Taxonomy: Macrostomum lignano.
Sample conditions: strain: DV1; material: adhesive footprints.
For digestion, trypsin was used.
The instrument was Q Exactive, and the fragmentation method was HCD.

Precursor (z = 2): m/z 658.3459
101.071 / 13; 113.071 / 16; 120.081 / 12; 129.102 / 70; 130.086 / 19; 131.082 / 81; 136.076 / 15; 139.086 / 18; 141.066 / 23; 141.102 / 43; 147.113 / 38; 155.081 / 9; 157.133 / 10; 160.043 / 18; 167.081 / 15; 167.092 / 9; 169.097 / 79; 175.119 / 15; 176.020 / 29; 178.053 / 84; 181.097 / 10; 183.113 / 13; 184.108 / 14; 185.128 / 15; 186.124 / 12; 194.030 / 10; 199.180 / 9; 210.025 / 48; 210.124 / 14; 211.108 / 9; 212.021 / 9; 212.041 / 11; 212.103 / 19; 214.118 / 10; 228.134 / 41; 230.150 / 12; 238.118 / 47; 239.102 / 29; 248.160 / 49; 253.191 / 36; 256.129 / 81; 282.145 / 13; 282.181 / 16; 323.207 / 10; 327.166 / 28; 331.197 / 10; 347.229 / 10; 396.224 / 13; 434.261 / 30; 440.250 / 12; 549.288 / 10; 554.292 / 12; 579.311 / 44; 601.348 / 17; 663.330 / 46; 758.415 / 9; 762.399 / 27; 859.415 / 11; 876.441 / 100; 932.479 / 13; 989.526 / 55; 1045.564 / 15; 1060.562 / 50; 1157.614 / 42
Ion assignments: 129.10 y1-H2O+, 130.09 y1-NH3+, 131.08 a1+, 141.10 int(PA-CO), 147.11 y1+, 157.13 int(AI-CO), 169.10 int(PA), 185.13 int(AI), 186.12 int(NV-CO), 214.12 int(NV), 228.13 a2+, 230.15 y2-H2O+, 238.12 b2-H2O+, 248.16 y2+, 256.13 b2+, 282.18 int(PAI), 327.17 b3+, 347.23 y3+, 396.22 int(PAIN), 434.26 y4+, 440.25 b4+, 549.29 y5+, 554.29 b5+, 579.31 y11++, 663.33 y6+, 762.40 y7+, 859.42 y8-NH3+, 876.44 y8+, 989.53 y9+, 1060.56 y10+, 1157.61 y11+
Sequence: (+57.02)-TPAINVNDSVTK
ID confidence: 0.85
Chemical formula: C55H94N16O21; Calculated mass: 1314.6779 Da; Precursor error: -0.5 ppm